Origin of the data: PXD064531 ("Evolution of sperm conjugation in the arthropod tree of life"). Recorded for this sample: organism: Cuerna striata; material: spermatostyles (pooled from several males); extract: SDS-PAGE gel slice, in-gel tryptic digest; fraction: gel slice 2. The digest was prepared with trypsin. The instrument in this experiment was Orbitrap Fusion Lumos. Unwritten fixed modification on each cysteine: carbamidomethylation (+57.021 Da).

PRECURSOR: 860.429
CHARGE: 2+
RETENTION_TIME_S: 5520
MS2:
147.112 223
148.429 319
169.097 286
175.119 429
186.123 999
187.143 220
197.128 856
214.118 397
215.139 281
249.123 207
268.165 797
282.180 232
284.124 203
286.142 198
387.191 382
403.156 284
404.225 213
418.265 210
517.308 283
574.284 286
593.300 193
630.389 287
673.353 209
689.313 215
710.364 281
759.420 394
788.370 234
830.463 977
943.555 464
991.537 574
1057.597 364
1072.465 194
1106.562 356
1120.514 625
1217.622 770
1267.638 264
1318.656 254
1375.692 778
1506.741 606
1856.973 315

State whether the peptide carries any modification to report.
None to report.

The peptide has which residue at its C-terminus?
Arginine, symbol R.

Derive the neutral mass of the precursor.
From (m/z − 1.00728) × 2 we get 1718.843 Da.

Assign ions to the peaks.
y1 175.119; y3 404.225; y4 517.308; y5 630.389; y7 830.463; y8 943.555; y9 1057.597; y10 1217.622; y11 1318.656; y12 1375.692; y13 1506.741; b2 214.118; b10-H2O 1072.465; a2 186.123; int(LT-CO) 187.143; int(LT-H2O) 197.128; int(LT) 215.139

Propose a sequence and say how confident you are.
NVMGTCNLAEILTQR (0.99)

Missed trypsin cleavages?
Missed cleavages: none.

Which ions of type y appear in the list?
y1, y3, y4, y5, y7, y8, y9, y10, y11, y12 and y13.

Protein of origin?
Band 7 domain-containing protein (g.21155, A0A1B6ENN2, Cuerna arida), residues 151 to 165.

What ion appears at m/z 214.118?
The ion b2 gives the peak at m/z 214.118; it corresponds to the first 2 residues (NV), charge 1+.